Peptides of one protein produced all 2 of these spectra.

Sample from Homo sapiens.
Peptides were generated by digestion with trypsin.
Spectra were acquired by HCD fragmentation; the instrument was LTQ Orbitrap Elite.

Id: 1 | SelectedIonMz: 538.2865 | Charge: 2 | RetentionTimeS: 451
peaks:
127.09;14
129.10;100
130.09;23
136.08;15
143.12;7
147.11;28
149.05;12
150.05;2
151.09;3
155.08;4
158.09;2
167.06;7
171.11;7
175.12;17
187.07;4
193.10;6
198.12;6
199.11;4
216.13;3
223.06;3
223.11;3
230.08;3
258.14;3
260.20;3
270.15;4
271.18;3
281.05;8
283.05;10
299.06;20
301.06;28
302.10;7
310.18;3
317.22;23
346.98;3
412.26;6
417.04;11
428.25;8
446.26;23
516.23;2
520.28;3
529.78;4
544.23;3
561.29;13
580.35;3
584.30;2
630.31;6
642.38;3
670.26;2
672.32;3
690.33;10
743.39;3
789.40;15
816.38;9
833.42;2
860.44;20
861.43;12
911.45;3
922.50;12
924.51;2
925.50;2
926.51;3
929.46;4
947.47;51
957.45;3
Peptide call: KSAVEDEGLK (99%)
Annotation:
ion	m/z
y1-H2O	129.10
y1-NH3	130.09
internal AV-CO	143.12
y1	147.11
internal AV	171.11
internal EG	187.07
b2-H2O	198.12
b2-NH3	199.11
b2	216.13
b5^2	258.14
y2	260.20
b3-NH3	270.15
internal DEG	302.10
y3	317.22
y4-H2O	428.25
y4	446.26
parent-NH3^2	529.78
y5	561.29
b6	630.31
y6-H2O	672.32
y6	690.33
y7	789.40
b8	816.38
y8	860.44
b9-H2O	911.45
b9	929.46
y9	947.47

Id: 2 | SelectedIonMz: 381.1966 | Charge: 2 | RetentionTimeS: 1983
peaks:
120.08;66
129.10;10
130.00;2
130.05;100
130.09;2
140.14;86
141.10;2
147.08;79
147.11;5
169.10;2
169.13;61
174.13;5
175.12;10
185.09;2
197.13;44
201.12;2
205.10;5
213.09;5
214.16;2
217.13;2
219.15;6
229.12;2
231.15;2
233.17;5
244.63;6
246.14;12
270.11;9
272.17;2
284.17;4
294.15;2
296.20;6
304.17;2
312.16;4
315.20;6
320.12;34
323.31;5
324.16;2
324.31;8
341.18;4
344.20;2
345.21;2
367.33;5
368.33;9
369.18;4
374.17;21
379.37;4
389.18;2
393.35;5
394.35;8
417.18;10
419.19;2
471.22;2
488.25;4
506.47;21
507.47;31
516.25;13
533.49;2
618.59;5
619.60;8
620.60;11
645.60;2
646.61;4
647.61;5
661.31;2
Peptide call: FGDPVVQ (95%)
Annotation:
ion	m/z
imm. F	120.08
y1-NH3	130.05
y1	147.08
internal PV-CO	169.13
internal DP-CO	185.09
internal PV	197.13
b2	205.10
internal DP	213.09
y2-NH3	229.12
y2	246.14
internal GDP	270.11
internal PVV	296.20
internal DPV	312.16
b3	320.12
internal GDPV	369.18
a4	389.18
b4	417.18
a5	488.25
b5	516.25

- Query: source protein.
  Heat shock 70 kDa protein 1A (HSPA1A, P0DMV8).

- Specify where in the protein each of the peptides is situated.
  FGDPVVQ (78-84), KSAVEDEGLK (550-559).

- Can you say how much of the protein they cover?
  17 of 641 residues; coverage 3%.